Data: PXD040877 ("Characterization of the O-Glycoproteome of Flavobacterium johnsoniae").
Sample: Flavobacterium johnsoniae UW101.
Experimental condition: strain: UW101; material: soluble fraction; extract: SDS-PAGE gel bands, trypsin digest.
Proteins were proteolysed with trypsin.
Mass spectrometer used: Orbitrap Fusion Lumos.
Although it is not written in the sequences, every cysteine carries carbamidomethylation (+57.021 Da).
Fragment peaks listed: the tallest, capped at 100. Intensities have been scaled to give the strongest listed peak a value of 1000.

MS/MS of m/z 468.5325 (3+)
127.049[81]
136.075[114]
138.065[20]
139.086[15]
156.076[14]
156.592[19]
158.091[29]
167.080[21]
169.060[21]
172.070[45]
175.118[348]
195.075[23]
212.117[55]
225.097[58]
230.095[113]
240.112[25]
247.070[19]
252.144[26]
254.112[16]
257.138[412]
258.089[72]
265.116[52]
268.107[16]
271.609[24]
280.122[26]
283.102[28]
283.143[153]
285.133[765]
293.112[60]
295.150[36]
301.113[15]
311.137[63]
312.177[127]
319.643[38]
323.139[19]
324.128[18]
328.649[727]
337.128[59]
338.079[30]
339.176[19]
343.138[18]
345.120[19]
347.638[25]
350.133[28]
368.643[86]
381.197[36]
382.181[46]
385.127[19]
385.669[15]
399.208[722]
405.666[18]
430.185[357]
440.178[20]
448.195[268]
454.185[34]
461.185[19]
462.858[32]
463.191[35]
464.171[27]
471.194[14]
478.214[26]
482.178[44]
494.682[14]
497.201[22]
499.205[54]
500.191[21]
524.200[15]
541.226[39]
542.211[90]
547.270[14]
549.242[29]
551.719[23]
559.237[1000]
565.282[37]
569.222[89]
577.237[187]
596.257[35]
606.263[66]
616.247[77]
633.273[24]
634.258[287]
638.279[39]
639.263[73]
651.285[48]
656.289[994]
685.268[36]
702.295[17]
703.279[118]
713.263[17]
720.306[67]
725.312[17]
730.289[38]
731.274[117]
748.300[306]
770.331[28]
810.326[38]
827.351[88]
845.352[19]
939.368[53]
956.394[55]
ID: HFYEGNPCSHR
Match confidence: almost certain
Competing matches: none close
Formula: C60H82N20O18S
Monoisotopic mass: 1402.5837 Da
Bonds covered: 9 of 10
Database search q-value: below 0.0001
Stretches of unproven order: H1-F2
Annotation: 559.237 -> y4, 656.289 -> y5, 285.133 -> b2, 328.649 -> y5++, 399.208 -> y3, 257.138 -> a2, 430.185 -> b3-H2O, 175.118 -> y1, 748.300 -> b6, 634.258 -> b5, 448.195 -> b3, 577.237 -> b4, 283.143 -> internal-FY-CO, 312.177 -> y2, 731.274 -> b6-NH3, 136.075 -> imm. Y, 230.095 -> internal-PC-CO, 542.211 -> y4-NH3, 827.351 -> y7, 616.247 -> b5-H2O, 639.263 -> y5-NH3, 258.089 -> internal-PC, 720.306 -> a6, 606.263 -> a5, 311.137 -> internal-FY, 293.112 -> internal-YE, 225.097 -> internal-SH, 956.394 -> y8, 939.368 -> y8-NH3, 265.116 -> internal-YE-CO, 382.181 -> y3-NH3, 172.070 -> internal-GN, 482.178 -> internal-PCSH, 541.226 -> y4-H2O, 638.279 -> y5-H2O, 319.643 -> y5-H2O++, 730.289 -> b6-H2O, 810.326 -> y7-NH3, 381.197 -> y3-H2O, 295.150 -> y2-NH3, 463.191 -> precursor-NH3+++ isotope, 462.858 -> precursor-NH3+++, 549.242 -> a4, 158.091 -> y1-NH3, 770.331 -> y6, 350.133 -> internal-YEG, 283.102 -> internal-EGN-H2O, 464.171 -> internal-YEGN, 280.122 -> y4++, 271.609 -> y4-NH3++, 551.719 -> y9-NH3++, 497.201 -> internal-FYEG, 440.178 -> internal-FYE, 156.592 -> y2++, 845.352 -> b7, 345.120 -> internal-PCS, 385.127 -> internal-CSH, 405.666 -> y7-NH3++, 702.295 -> precursor++, 385.669 -> y6++, 301.113 -> internal-EGN, 494.682 -> b8-NH3++